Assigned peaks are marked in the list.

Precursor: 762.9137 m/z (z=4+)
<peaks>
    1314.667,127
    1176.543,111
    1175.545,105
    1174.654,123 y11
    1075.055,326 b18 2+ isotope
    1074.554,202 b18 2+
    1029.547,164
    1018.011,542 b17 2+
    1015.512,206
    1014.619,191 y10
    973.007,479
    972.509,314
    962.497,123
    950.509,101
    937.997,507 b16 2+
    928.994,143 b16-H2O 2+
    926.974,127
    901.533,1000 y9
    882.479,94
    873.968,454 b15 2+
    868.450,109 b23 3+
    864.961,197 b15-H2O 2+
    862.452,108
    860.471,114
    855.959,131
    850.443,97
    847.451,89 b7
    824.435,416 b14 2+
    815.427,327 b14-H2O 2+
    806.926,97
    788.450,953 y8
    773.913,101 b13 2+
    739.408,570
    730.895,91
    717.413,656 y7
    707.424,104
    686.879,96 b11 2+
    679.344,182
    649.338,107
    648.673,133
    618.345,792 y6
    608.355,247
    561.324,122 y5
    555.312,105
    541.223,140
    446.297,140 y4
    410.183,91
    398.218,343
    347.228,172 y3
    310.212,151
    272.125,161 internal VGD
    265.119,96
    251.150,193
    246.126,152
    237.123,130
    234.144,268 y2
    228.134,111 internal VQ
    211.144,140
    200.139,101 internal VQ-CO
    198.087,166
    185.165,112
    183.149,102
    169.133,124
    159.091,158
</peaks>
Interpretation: GKQC(cam)FLILRQQSSTVQC(cam)ILAVGDVISK
Confidence in the match: 99%
Could also be: none
Mods: carbamidomethylation on C4 and carbamidomethylation on C17
Formula: C132H226N38O40S2
Calculated monoisotopic mass: 3047.6260 Da
Explained intensity: 58%
Bond coverage: 15 of 26
Stretches of unproven order: G1-I7, L8-Q11, S26-K27

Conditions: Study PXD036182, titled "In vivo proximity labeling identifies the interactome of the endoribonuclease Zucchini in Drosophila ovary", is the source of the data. Sample species: Drosophila melanogaster. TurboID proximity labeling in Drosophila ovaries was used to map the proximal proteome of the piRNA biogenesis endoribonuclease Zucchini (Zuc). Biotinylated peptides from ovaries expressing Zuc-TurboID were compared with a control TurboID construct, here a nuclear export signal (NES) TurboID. The sample: material: ovary; extract: streptavidin-enriched biotinylated peptides. Proteins were proteolysed with trypsin. MS instrument: Orbitrap Eclipse | fragmentation: HCD.